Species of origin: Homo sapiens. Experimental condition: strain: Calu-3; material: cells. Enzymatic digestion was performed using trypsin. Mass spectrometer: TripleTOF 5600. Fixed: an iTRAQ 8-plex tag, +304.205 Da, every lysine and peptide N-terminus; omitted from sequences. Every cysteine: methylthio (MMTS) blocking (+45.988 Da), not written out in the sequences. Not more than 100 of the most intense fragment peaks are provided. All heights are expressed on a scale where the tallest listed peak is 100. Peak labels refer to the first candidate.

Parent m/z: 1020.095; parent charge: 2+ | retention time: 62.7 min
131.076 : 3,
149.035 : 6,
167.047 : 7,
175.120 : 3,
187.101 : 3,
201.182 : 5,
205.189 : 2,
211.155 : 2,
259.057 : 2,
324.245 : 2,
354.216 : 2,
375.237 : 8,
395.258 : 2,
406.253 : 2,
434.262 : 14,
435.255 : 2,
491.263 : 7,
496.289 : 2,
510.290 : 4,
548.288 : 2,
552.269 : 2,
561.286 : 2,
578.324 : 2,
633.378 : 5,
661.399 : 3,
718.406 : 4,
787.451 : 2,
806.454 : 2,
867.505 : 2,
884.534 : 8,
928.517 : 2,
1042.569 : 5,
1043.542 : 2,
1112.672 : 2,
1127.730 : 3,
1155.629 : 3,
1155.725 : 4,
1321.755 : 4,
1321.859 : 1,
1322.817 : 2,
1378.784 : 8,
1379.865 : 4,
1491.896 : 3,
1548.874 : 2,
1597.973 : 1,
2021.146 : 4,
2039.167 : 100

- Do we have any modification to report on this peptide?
  Modifications to report: none.

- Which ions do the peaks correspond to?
  175.120 y1 +R
375.237 y3 +VT
884.534 y8
661.399 y12^2
1378.784 y13 +G
1491.896 y14 +L
434.262 b1 +E
548.288 b3 +GG
718.406 b5 +LG
1042.569 b8 +PLN
867.505 y8-NH3
406.253 a1

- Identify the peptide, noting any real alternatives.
  EGGLGPLNIPLLADVTR
Confidence: confident, 99%

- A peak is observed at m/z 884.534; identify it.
  The ion y8 accounts for m/z 884.534: the last 8 residues (PLLADVTR), charge 1+.

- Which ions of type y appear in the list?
  y1, y3, y8, y12, y13 and y14.

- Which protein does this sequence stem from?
  Peroxiredoxin-2 (PRDX2, P32119), residues 93 to 109.